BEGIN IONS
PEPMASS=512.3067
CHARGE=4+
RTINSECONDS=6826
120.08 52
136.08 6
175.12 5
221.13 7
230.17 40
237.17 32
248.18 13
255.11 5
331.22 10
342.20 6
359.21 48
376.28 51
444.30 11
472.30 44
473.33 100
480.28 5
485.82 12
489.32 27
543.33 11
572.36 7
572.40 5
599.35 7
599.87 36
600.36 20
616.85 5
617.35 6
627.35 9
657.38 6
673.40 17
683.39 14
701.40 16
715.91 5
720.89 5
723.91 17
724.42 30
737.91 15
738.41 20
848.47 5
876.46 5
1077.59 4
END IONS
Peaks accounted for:
120.08,immonium F
230.17,cleaved tag
237.17,y2(2+)
331.22,a1
342.20,int LEV
359.21,b1
376.28,y1
444.30,a2
472.30,b2
473.33,y2
485.82,y6(2+)
543.33,y7(2+)
572.36,a3
572.40,y3
599.87,y8(2+)
600.36,b3
616.85,b8(2+)
617.35,b8(2+) isotope
673.40,y9(2+)
683.39,b4-H2O
701.40,b4
737.91,b10(2+)
738.41,b10(2+) isotope
848.47,b5
Suggested sequence: (tmt)-ELQTFIDRLEVPK(tmt) (confident, 99%)
PTMs: a TMT 6/10/11-plex tag on the N-terminus and a TMT 6/10/11-plex tag on K13
Formula: C88[13C]8H158N20[15N]2O26
Precursor error: +2.5 ppm
Explained intensity: 79%
Bonds covered: 11 of 12
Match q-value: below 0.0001
Protein match: Microtubule cross-linking factor 3 (Mtcl3, Q6NZL0)
Organism: Mus musculus
Observed mass: 2045.198 Da
Order not shown by the fragments: L9-E10

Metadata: The sample was prepared from Mus musculus. Sample details: material: spinal cord, Triton X-100 insoluble fraction; extract: 0.5% Triton X-100 insoluble fraction. Protein digestion was performed with trypsin. Measurements were performed with Orbitrap Fusion Lumos as the instrument.